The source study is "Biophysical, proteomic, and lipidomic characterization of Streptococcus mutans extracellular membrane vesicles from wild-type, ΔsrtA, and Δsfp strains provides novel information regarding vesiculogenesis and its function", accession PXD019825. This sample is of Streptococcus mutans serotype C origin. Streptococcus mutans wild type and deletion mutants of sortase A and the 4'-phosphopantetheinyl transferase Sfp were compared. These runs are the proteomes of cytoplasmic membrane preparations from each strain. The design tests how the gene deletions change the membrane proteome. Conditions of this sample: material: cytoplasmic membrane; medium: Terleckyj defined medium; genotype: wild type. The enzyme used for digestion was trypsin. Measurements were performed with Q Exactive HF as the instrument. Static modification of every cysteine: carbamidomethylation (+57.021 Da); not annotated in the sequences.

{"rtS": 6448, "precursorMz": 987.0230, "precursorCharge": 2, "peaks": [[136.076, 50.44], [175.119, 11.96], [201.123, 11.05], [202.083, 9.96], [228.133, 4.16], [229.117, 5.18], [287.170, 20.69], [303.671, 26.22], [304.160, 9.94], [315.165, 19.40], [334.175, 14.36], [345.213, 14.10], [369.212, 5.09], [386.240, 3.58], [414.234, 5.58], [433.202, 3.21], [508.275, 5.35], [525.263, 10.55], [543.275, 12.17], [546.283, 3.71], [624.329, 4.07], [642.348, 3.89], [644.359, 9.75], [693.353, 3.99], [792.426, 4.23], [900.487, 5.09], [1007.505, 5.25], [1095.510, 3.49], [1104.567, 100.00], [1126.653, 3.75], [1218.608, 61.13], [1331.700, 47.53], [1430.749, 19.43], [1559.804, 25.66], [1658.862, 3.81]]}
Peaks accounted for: 175.119 is y1 +R, 304.160 is y2 +E, 433.202 is y3 +E, 546.283 is y4 +L, 693.353 is y5 +F, 792.426 is y6 +V, 1007.505 is y8 +SQ, 1104.567 is y9 +P, 1218.608 is y10 +N, 1331.700 is y11 +L, 1430.749 is y12 +V, 1559.804 is y13 +E, 1658.862 is y14 +V, 202.083 is b3 +SGG, 315.165 is b4 +L, 414.234 is b5 +V, 543.275 is b6 +E, 642.348 is b7 +V, 525.263 is b6-H2O, 624.329 is b7-H2O, 287.170 is a4, 386.240 is a5, 201.123 is int VE-CO, 228.133 is int LN, 229.117 is int VE
Rank 1: SGGLVEVLNPSQVFLEER
How sure: confident
Alternatives: n/a
PTMs: none
Elemental formula: C87H141N23O29
Theoretical neutral mass: 1972.0266 Da
Matched intensity: 75%
Cleavages seen: 14 of 17
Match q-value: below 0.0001
From protein: DNA repair protein RadA (radA, A0AAX1K1T7)
Species: Streptococcus mutans
Measured neutral mass: 1972.031 Da
Order taken from the database: S1-G3, S11-Q12